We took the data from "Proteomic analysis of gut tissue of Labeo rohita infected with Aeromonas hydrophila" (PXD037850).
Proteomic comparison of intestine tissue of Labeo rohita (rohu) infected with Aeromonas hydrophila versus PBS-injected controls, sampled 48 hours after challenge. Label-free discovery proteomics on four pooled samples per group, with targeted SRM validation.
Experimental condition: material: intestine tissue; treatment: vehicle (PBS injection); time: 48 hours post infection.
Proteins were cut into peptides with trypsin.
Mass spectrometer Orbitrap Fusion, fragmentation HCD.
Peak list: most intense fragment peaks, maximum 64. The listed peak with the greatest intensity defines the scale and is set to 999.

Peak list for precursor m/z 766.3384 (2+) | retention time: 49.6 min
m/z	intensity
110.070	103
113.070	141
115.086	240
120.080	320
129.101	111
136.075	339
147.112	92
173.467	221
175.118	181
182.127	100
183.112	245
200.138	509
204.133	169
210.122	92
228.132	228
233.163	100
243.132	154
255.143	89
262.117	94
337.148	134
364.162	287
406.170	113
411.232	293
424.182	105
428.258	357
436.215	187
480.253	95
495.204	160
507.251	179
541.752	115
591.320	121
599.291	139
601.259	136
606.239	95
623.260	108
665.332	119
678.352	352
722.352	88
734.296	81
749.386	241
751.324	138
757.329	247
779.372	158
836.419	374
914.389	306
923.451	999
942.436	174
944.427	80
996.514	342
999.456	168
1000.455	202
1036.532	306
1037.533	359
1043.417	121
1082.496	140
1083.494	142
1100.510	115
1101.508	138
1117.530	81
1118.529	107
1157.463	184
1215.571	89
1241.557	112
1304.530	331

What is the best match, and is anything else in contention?
QVFNEYQQMC[Carbamidomethyl]GK [99%]

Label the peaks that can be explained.
120.080 is imm(F); 129.101 is y1-H2O; 136.075 is imm(Y); 147.112 is y1; 200.138 is a2; 204.133 is y2; 210.122 is b2-H2O; 228.132 is b2; 364.162 is y3; 495.204 is y4; 601.259 is b5-NH3; 623.260 is y5; 734.296 is y6-NH3; 751.324 is y6; 757.329 is p-H2O^2; 1043.417 is y8; 1157.463 is y9; 1304.530 is y10

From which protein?
Annexin (H4Q32_016257, A0ABQ8M5R4), residues 401 to 412.

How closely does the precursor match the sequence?
+1.8 ppm, based on a calculated m/z of 766.3370.